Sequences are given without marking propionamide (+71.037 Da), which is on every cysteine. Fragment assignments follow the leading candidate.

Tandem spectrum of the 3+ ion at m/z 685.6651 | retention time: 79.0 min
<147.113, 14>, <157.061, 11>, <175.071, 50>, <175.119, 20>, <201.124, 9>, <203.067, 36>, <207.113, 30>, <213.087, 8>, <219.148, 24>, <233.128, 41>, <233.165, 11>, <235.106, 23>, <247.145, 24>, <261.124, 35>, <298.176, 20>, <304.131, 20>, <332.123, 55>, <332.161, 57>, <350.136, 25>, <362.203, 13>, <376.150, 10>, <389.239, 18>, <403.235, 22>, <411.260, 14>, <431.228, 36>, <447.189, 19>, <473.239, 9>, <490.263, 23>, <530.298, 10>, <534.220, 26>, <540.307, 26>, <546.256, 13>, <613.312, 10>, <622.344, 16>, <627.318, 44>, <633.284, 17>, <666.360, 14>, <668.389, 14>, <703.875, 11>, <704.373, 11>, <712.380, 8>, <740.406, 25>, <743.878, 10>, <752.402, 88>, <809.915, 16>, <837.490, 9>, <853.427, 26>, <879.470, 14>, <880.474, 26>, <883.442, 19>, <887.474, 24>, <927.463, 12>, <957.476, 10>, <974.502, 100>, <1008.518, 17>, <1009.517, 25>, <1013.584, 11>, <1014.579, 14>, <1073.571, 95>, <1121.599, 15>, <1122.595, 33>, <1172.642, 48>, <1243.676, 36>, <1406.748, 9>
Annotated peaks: 147.113 y1 +K, 362.203 y3 +SQ, 490.263 y4 +Q, 627.318 y5 +H, 740.406 y6 +L, 887.474 y7 +F, 974.502 y8 +S, 1073.571 y9 +V, 1172.642 y10 +V, 1243.676 y11 +A, 622.344 y11^2+, 1406.748 y12 +Y, 703.875 y12^2+, 752.402 y13^2+ +P, 809.915 y14^2+ +D, 853.427 y15^2+ +S, 203.067 b2 +DS, 350.136 b3 +F, 473.239 y4-NH3, 957.476 y8-NH3, 332.123 b3-H2O, 175.071 a2, 207.113 internal SF-CO, 213.087 internal DP, 233.128 internal PY-CO, 235.106 internal SF, 261.124 internal PY, 332.161 internal PYA, 376.150 internal DPY, 431.228 internal PYAV, 447.189 internal FSDP, 530.298 internal PYAVV, 704.373 y12^2+ M+1
Sequence: DSFSDPYAVVSFLHQSQK, near certain
Modifications: none; Molecular formula: C93H135N23O30; Monoisotopic mass: 2053.9745 Da; Intensity explained: 67%; Cleavages seen: 15 of 17; Protein: Dysferlin (DYSF, A6QQP7); Position in protein: 1172-1189; Organism: Bos taurus; Measured neutral mass: 2053.973 Da; Order not fixed by the main ion series: D1-S2, S16-Q17

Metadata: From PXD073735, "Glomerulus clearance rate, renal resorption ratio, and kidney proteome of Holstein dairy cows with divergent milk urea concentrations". The sample was sourced from Bos taurus. Sample details: strain: German Holstein; material: kidney cortex and medulla; medium: total mixed ration, 15% crude protein. Peptides were produced with trypsin as the protease. The instrument used was Q Exactive HF.